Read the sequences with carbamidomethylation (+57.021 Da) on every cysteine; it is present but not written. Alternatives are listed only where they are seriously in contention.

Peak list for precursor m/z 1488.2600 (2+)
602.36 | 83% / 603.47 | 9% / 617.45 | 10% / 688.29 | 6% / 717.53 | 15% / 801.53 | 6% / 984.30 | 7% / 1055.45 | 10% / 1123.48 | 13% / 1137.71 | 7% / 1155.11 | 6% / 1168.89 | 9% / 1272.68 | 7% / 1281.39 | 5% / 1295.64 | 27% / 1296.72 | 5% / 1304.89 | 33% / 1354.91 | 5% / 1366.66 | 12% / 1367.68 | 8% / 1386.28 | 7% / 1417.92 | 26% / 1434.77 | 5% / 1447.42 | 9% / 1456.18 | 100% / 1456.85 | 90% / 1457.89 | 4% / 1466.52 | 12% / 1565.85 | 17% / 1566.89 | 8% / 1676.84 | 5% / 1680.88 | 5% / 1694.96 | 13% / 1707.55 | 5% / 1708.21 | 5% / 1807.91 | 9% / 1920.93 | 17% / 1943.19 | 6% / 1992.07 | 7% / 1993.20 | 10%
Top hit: [+26.0157]-DLLPSDM[+15.9949]AVALLEAQAGTGHIIDPATSAR, probability 0.30
Precursor neutral mass: 2974.505 Da
Fragment annotation: y6 (602.36), y6 13C (603.47), y7 (717.53), b9 (984.30), b10 (1055.45), y11 (1137.71), y23^2 (1155.11), b11 (1168.89), y13 (1295.64), y13 13C (1296.72), y26^2 (1304.89), y14 (1366.66), y14 13C (1367.68), y28^2 (1417.92), y16 (1565.85), y16 13C (1566.89), y17-H2O (1676.84), b16 (1680.88), y17 (1694.96), y18 (1807.91), y19 (1920.93), y20 (1992.07), y20 13C (1993.20)

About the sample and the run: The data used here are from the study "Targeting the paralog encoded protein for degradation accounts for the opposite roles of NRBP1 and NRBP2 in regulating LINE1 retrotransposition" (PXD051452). The sample originates from Homo sapiens. Recorded for this sample: strain: MCF-7; material: cells; extract: immunoprecipitate, in-gel trypsin digest. Protease for the digest: trypsin. Fragment m/z values are accurate only to about 0.5.